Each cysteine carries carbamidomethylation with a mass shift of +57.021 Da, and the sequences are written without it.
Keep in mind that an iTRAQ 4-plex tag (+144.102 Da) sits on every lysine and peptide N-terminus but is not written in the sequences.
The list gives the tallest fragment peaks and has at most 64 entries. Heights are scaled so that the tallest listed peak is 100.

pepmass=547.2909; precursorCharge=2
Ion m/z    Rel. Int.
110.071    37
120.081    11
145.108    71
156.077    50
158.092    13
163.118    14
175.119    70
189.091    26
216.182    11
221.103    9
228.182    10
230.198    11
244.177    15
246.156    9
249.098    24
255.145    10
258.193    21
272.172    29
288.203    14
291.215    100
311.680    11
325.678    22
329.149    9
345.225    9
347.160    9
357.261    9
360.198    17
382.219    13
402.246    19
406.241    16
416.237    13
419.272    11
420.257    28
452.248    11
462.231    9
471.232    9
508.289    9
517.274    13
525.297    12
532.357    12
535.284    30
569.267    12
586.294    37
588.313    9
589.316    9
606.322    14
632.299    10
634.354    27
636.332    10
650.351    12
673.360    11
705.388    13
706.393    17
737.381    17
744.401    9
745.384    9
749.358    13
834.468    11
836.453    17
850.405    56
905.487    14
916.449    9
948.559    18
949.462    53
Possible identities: {"VTYPEANR": "very likely"}
Modified residues: only the fixed ones
Precursor error: -1.2 ppm
Intensity explained: 27%
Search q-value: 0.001
Precursor neutral mass: 1092.567 Da
Stretches of unproven order: P4-E5, A6-N7
Peak assignments: 145.108: tag ion, 158.092: y1-17, 175.119: y1, 216.182: a1, 244.177: b1, 345.225: b2, 360.198: y3, 471.232: y4-18, 508.289: b3, 569.267: y5-17, 586.294: y5, 749.358: y6, 850.405: y7

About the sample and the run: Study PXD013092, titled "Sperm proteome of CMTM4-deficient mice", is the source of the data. Organism(s): Mus musculus. Recorded for this sample: material: sperm; itraq mix: Cmtm4 knockout and wild type. The enzyme used for digestion was trypsin. Instrument for these spectra: Q Exactive.